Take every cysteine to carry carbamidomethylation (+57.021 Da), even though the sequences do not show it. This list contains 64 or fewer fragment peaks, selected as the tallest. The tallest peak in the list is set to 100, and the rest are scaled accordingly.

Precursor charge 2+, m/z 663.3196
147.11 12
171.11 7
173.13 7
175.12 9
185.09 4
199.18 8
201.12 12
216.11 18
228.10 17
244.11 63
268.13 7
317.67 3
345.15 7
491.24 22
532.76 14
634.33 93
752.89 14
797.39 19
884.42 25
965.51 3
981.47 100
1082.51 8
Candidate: GWTPSYPTFNR (high, 99%)
Chemical formula: C62H84N16O17; Theoretical neutral mass: 1324.6200 Da; Bond coverage: 6 of 10; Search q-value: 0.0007; Residues the ladder does not order: G1-W2, P7-N10
Marked peaks:
  175.12 y1
  185.09 int PS
  216.11 a2
  244.11 b2
  317.67 y5 2+
  345.15 b3
  491.24 y8 2+
  532.76 y9-H2O 2+
  634.33 y5
  797.39 y6
  884.42 y7
  981.47 y8
  1082.51 y9

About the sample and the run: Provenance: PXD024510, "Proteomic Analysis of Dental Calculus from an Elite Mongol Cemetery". Shotgun palaeoproteomics of ancient human dental calculus from Mongol-era elite individuals in permafrost burials was used to detect dietary proteins, especially milk proteins from yak, horse, cattle and sheep/goat. Calculus from 11 adult individuals was analysed, one run per individual, with no experimental groups. The sample: organism: Homo sapiens; material: dental calculus (archaeological); extract: SP3 protein extraction, trypsin digest. The proteins had been digested by trypsin.